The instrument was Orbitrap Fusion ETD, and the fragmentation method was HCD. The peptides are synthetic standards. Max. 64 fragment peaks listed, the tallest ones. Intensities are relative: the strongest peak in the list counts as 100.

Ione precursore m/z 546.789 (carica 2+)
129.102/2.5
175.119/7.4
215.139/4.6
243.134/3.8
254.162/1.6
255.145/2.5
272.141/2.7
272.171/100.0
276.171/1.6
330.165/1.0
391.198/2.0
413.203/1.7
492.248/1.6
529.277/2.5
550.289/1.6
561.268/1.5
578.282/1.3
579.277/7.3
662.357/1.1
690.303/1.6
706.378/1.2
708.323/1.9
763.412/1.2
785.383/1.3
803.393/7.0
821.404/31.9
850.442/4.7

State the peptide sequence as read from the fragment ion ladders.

The precursor's neutral mass is 1091.563 Da, given m/z 546.789 and charge 2+.

y ladder, read from the C-terminal end, beginning with water plus a proton (19.018):
y1 175.119: +156.101 = R
y2 272.171: +97.052 = P
y(n) 662.357: +390.186 = a gap (residues unknown)
y(n) 763.412: +101.055 = T
y(n) 850.442: +87.030 = S
Beyond the last y ion, up to the whole peptide (MH+): 242.13 = maybe E + L/I, or K + N; order not shown

From a start of one proton (1.007), the b ions read from the N-terminal end:
b2 243.134: +242.127 = maybe E + L/I, or K + N; order not shown
b3 330.165: +87.031 = S
b5 578.282: +248.117 = maybe F + T; order not shown
b6 706.378: +128.096 = K
b7 821.404: +115.026 = D
MH+ - H2O - last b ion: 253.16 = maybe P + R; order not shown

b 578.282 plus y 662.357 differs from the neutral mass plus two protons by 147.06 = F

What the steps support is <242.127>STFKDPR; they leave the rest open.

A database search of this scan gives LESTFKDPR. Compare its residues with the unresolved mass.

LE accounts for the 242.127 gap (calc. 242.127).
The peptide's calculated mass is 1091.561 Da.

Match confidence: confident, 99%
Peaks accounted for: y2 272.171, b7 821.404, y1 175.119, b7-H2O 803.393, y7 850.442, a2 215.139, b2 243.134, y2-NH3 255.145, FKD internal 391.198, b4-H2O 413.203, FK internal 276.171, TFKD internal 492.248, y2-H2O 254.162, a5 550.289, b5 578.282, y6 763.412, b6 706.378, y5 662.357, b3 330.165